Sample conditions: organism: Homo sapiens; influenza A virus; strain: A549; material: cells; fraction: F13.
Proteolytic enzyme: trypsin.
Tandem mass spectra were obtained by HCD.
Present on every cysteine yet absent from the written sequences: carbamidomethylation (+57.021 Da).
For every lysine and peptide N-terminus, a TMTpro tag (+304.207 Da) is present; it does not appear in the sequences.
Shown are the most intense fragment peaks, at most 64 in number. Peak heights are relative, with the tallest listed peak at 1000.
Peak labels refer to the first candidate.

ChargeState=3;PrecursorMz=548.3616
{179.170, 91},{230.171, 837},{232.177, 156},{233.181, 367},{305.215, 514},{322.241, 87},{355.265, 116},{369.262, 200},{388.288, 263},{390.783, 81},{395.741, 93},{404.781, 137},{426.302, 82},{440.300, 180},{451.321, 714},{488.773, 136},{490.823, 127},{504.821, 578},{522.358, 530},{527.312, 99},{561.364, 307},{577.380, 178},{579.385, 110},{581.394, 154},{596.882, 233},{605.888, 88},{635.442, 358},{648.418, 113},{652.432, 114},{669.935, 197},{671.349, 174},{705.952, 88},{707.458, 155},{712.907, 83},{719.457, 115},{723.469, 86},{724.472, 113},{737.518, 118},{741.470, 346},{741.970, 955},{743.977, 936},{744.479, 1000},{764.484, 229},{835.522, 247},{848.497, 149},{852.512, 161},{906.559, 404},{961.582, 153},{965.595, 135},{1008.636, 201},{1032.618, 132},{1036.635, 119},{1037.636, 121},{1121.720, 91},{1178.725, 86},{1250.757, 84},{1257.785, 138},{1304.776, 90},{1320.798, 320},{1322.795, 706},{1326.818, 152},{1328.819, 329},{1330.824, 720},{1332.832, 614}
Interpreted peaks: 305.215 whole tag | 369.262 b1^2 | 404.781 b2^2 | 440.300 b3^2 | 451.321 y1 | 504.821 b4^2 | 522.358 y2 | 561.364 b5^2 | 596.882 b6^2 | 635.442 y3 | 737.518 b1 | 764.484 y4 | 835.522 y5 | 906.559 y6 | 1008.636 b4 | 1121.720 b5
Possible identities:
1. KAAELAK 0.99
Modifications: only the fixed ones
Molecular formula: C56[13C]21H134N12[15N]6O19
Theoretical neutral mass: 1642.0599 Da
Precursor mass error: +1.9 ppm
Intensity explained: 30%
Species: Homo sapiens